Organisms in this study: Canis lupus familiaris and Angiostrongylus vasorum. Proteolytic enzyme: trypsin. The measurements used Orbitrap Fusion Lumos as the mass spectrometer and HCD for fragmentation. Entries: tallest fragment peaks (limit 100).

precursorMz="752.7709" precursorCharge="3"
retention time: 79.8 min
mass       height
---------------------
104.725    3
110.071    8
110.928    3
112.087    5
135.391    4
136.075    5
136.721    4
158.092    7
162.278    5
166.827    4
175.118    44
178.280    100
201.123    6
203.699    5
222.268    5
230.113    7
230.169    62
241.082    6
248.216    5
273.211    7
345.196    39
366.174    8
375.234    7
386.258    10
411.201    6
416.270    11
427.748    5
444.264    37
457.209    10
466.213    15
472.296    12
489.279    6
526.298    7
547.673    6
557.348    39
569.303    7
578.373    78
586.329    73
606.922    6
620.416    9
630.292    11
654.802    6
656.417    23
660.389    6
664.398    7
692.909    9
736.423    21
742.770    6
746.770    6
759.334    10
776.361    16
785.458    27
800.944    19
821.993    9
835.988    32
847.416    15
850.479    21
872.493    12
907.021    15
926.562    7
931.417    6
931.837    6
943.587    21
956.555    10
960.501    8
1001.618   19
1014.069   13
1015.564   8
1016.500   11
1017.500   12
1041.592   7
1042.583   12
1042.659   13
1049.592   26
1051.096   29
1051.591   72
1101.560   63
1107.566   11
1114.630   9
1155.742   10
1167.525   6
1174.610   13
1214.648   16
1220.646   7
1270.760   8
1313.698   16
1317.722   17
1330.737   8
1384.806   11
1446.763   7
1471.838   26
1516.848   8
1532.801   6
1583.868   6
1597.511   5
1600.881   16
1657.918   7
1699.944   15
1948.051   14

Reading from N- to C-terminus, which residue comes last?
That is arginine (R).

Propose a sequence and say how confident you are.
* (+229.16)-QLVETEGDLVK(+229.16)PGGSLR [99%]

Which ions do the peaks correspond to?
112.087 is immonium R-17, 158.092 is y1-17, 175.118 is y1, 230.169 is whole tag, 375.234 is y3, 472.296 is y7^2+, 489.279 is y5, 569.303 is y6-17, 578.373 is y9^2+, 586.329 is y6, 664.398 is y11^2+, 746.770 is p-18^3+, 835.988 is b11^2+, 926.562 is y7-17, 943.587 is y7, 1041.592 is b16^2+, 1042.659 is y8, 1101.560 is b8, 1155.742 is y9, 1214.648 is b9, 1270.760 is y10, 1313.698 is b10